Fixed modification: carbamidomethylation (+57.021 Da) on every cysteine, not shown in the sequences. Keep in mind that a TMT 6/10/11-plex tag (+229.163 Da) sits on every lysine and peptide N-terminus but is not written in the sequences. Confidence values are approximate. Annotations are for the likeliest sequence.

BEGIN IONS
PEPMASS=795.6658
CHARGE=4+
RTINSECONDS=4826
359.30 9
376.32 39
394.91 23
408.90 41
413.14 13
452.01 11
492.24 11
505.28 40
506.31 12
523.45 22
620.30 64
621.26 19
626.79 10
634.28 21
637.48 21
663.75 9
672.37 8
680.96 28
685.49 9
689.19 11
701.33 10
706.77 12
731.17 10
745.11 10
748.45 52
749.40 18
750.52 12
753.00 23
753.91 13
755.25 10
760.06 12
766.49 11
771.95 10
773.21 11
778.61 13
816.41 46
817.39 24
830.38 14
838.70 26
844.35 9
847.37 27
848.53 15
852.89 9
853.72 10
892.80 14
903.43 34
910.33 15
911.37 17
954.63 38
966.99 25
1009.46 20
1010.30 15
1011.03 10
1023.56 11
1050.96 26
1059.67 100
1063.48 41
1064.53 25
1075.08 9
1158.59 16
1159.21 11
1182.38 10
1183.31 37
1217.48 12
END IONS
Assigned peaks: 376.32 [y1 +K]; 505.28 [y2 +E]; 634.28 [y3 +E]; 748.45 [y4 +N]; 847.37 [y5 +V]; 753.00 [y11++]; 852.89 [y13++ +LS]; 910.33 [y14++ +D]; 492.24 [b2 +VY]; 620.30 [b3 +Q]; 816.41 [b5 +PV]; 408.90 [b5++]; 903.43 [b6 +S]; 1063.48 [b7 +C]; 1009.46 [b16++]; 830.38 [y5-NH3]; 506.31 [y2 isotope]; 621.26 [b3 isotope]; 749.40 [y4 isotope]; 817.39 [b5 isotope]; 848.53 [y5 isotope]; 1064.53 [b7 isotope]
Candidates, best first:
  VYQPVSCPLSDLSENVESVVNEEK - probable
Mods: only the fixed ones
Formula: C132[13C]8H225N31[15N]2O48S
Theoretical neutral mass: 3178.6110 Da
Precursor error: +7.3 ppm
Intensity explained: 47%
Bond coverage: 14 of 23
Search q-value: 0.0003
Neutral mass: 3178.634 Da
Order taken from the database: V1-Y2, P4-V5, P8-S10, L12-S13, E14-V16, E17-V19

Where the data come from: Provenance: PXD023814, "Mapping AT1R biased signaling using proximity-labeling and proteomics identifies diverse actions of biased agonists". organism=Homo sapiens. Sample details: material: cells (streptavidin-enriched proximity-labeled proteins); genotype: doxycycline-inducible AT1R-APEX overexpression; extract: biotin-streptavidin enrichment; method: TMT multiplexed labeling, Orbitrap. Protein digestion was performed with trypsin. Fragmentation method: CID. MS2 resolution: low (0.5 m/z tolerance).